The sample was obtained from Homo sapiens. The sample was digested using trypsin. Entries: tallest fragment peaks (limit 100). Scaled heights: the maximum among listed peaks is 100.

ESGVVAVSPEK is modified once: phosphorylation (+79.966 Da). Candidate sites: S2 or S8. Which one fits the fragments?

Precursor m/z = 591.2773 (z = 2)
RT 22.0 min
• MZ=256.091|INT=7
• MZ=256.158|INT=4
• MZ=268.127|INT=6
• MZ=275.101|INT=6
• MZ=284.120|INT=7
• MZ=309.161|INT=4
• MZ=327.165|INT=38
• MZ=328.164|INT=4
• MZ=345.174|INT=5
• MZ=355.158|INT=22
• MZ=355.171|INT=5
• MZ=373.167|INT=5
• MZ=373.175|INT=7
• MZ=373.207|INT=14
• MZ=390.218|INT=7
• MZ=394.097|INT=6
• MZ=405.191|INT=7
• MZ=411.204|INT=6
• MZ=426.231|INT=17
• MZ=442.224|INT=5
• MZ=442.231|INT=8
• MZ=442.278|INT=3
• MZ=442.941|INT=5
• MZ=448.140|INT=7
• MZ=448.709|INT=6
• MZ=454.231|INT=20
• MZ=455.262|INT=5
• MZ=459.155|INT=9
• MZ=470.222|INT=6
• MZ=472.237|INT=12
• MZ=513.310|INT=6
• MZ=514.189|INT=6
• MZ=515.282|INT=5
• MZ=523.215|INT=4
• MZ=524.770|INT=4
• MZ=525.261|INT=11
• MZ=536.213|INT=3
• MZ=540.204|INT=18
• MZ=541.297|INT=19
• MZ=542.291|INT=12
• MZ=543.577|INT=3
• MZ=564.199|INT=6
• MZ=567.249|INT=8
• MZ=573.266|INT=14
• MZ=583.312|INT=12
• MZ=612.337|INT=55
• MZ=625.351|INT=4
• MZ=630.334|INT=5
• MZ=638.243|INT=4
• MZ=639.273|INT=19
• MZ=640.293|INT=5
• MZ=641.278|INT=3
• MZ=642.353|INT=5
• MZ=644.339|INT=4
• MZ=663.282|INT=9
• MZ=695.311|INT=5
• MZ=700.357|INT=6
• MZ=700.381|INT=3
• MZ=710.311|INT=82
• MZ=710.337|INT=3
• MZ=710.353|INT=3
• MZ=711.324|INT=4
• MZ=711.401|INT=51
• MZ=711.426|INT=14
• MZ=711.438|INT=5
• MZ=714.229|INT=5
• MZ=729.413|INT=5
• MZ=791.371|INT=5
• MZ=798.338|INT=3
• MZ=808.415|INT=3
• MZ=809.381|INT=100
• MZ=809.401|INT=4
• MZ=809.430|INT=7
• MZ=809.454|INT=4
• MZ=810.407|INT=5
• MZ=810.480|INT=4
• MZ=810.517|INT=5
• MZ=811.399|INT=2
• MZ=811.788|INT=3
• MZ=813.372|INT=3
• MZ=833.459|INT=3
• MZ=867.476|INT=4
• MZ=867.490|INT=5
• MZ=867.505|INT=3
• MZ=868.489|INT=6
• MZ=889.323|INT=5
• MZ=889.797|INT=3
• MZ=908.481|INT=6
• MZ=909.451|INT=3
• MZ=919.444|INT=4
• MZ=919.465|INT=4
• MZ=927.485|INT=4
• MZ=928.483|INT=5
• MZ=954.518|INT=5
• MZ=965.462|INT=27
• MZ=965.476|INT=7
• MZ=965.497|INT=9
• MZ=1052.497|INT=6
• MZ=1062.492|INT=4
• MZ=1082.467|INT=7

A modification at S8 accounts for y5+ at 639.273, y6+ at 710.311 and y7+ at 809.381, whereas one at S2 does not. Site: S8. Peptide: ESGVVAVS[Phospho]PEK.

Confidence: firm, 99%
Ions assigned: 809.381 y7+ | 710.311 y6+ | 612.337 y6-H3PO4+ | 711.401 y7-H3PO4+ | 355.158 b4-H2O+ | 454.231 b5-H2O+ | 541.297 y5-H3PO4+ | 639.273 y5+ | 540.204 y4+ | 373.207 y3+ | 472.237 b5+ | 542.291 prec-H3PO4++ | 525.261 b6-H2O+ | 442.231 y4-H3PO4+ | 373.175 b4+ | 256.091 b3-H2O+ | 965.476 y9+ | 405.191 y7++ | 394.097 S[Phospho]PE internal | 1052.497 y10+ | 791.371 y7-H2O+ | 954.518 y10-H3PO4+ | 642.353 b7+ | 345.174 a4+ | 867.490 y9-H3PO4+ | 810.480 y8-H3PO4+ | 808.415 b9-H3PO4+